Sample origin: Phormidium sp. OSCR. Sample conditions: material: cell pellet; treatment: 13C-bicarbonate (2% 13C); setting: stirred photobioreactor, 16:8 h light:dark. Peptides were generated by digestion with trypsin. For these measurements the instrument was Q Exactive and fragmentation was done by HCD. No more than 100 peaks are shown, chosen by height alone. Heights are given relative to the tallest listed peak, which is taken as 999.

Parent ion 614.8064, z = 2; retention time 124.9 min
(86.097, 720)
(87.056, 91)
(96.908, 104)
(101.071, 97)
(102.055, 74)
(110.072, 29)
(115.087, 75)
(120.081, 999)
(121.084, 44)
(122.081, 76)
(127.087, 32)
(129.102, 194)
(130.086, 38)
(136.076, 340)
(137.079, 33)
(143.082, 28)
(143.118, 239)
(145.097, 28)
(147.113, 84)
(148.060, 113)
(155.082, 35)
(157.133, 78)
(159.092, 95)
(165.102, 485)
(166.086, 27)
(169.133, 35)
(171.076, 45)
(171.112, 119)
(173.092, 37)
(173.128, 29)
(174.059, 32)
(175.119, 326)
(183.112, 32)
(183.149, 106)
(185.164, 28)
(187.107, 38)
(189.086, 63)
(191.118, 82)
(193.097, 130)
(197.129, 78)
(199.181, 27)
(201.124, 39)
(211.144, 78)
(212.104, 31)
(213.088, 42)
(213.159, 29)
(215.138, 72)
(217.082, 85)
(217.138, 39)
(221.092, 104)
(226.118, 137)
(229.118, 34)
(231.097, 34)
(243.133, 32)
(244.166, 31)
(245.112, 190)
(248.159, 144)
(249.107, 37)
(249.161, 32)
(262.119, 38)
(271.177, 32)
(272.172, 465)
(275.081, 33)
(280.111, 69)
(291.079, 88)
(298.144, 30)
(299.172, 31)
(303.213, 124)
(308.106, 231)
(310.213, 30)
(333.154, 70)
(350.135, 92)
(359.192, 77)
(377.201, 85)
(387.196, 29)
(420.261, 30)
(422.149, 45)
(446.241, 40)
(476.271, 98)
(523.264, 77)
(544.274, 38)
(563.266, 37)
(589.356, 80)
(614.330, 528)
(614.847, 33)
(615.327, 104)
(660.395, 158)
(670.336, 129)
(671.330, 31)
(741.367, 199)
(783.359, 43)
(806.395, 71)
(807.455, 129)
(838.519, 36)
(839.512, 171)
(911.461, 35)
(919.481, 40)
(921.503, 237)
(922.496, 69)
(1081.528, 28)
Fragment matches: y1 +K 147.113; y2 +T 248.159; y3 +E 377.201; y4 +V 476.271; y5 +L 589.356; y6 +A 660.395; y7 +F 807.455; y8 +N 921.503; y9 +C[+57.0215] 1081.528; b2 +FC[+57.0215] 308.106; b3 +N 422.149; y1-18 129.102; y1-17 130.086; y3-18 359.192; a2 280.111; int(NFA) 333.154; int(NFAL) 446.241; imm(L/I) 86.097; imm(N) 87.056; imm(E) 102.055; imm(F) 120.081; imm(F) iso1 121.084; y2 iso1 249.161
Likeliest peptide: FC[+57.0215]NFALVETK
Probability correct: 0.99
Runners-up: none
Mods: carbamidomethylation on C2; Molecular formula: C56H85N13O16S; Intensity explained: 36%; Protein match: Ferredoxin--nitrite reductase (nirA, A0A1U7J657)